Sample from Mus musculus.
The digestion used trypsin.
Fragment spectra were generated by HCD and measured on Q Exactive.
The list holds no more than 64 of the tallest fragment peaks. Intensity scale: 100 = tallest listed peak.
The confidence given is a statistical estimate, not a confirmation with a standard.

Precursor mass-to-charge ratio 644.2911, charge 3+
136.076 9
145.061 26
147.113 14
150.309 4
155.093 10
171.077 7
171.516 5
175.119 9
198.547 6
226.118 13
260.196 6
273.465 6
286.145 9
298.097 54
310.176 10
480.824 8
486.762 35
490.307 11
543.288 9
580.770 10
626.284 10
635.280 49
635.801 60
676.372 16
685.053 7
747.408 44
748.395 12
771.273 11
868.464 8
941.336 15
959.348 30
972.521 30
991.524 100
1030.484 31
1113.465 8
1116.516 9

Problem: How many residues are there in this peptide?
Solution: It contains 18 residues.

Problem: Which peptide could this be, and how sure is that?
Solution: SGAC[Carbamidomethyl]EEHSTPQAGEVMLK 90%

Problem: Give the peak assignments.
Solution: {"145.061": "b2", "147.113": "y1", "260.196": "y2", "310.176": "y5 2+", "486.762": "y9 2+", "490.307": "y4", "676.372": "y6", "747.408": "y7", "771.273": "b7", "941.336": "b9-H2O", "959.348": "b9", "972.521": "y9"}

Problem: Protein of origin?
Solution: Copper-transporting ATPase 1 (Atp7a, Q64430), residues 157 to 174.

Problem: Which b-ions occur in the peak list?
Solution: b2, b7 and b9.